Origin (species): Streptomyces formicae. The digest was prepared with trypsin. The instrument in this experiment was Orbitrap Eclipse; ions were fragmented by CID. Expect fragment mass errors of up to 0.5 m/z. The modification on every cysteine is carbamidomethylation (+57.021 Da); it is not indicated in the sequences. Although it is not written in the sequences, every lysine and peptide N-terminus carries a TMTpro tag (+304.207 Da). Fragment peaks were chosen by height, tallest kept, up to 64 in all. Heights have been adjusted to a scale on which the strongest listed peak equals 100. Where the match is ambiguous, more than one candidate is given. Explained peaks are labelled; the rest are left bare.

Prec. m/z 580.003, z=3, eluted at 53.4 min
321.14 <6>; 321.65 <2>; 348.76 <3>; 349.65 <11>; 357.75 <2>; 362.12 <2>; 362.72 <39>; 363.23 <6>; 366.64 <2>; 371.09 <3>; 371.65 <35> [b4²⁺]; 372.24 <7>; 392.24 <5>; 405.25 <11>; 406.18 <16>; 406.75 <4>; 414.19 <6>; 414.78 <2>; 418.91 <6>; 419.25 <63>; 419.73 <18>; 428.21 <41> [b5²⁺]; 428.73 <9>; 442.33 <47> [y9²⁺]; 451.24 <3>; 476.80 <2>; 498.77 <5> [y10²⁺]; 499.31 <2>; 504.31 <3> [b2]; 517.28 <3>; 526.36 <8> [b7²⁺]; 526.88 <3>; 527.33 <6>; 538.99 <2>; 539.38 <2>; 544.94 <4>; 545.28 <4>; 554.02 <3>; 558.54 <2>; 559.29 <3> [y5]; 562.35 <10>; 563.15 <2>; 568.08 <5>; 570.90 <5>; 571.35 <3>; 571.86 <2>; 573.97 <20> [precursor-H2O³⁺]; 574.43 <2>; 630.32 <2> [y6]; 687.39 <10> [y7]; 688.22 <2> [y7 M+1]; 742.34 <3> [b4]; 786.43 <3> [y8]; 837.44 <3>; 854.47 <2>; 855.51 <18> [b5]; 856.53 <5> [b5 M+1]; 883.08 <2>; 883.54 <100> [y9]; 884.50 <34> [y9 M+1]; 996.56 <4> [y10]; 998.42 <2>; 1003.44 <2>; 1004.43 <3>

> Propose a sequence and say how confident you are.
AQHTIPVGASSPLR
Probability: 99%

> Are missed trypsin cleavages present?
No missed cleavages.

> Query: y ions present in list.
y5, y6, y7, y8, y9 and y10.

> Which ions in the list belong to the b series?
b2, b4, b5 and b7.

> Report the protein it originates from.
glutamate-1-semialdehyde 2,1-aminomutase (KY5_4566, A0A291QDM9), residues 8 to 21.